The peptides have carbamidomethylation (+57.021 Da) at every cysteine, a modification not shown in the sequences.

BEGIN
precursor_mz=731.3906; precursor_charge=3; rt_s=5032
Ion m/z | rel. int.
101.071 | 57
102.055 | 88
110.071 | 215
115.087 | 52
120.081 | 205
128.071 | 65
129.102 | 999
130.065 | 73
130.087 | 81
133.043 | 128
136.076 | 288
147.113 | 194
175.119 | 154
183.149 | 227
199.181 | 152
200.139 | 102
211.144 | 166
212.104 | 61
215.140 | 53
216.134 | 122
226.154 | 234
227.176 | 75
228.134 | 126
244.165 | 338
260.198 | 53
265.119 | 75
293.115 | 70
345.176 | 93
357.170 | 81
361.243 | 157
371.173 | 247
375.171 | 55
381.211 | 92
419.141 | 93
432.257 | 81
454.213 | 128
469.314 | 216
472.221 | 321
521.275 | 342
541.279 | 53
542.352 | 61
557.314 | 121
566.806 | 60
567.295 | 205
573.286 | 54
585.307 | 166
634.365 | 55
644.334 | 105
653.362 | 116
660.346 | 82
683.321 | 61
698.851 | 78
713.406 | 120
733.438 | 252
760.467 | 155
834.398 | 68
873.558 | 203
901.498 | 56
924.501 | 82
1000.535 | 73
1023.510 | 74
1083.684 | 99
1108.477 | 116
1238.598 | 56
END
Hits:
  SKELDNFCNPIIYKPKPK isolated at M+1 | 90%
Modifications: only the fixed ones
Formula: C100H159N25O28S
Share of listed intensity explained: 42%
Cleavages seen: 10 of 17
Protein: Heat shock 70 kDa protein 4L (HSPA4L, O95757)
Protein's organism: Homo sapiens
Measured neutral mass: 2191.150 Da (M+1 peak)
Order taken from the database: S1-K2, L4-D5, N6-F7, C8-N9, P10-I11, Y13-K14, P15-K16
Peak annotations:
102.055,immonium E
120.081,immonium F
129.102,y1-H2O
130.087,y1-NH3
133.043,immonium C(cam)
136.076,immonium Y
147.113,y1
216.134,b2
226.154,y2-H2O
244.165,y2
345.176,b3
469.314,y4
542.352,y9(2+)
573.286,b5
760.467,y6
834.398,b7
873.558,y7
1083.684,y9
1108.477,b9

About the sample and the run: Species sampled: Homo sapiens. Conditions of this sample: strain: primary erythroid progenitor (CFU-E) cells; material: whole cell lysate; clinical group: healthy donor; treatment: unstimulated, growth factor deprived; method: label-free LC-MS/MS, Q Exactive. Proteolysis: trypsin. Fragmentation mode: HCD.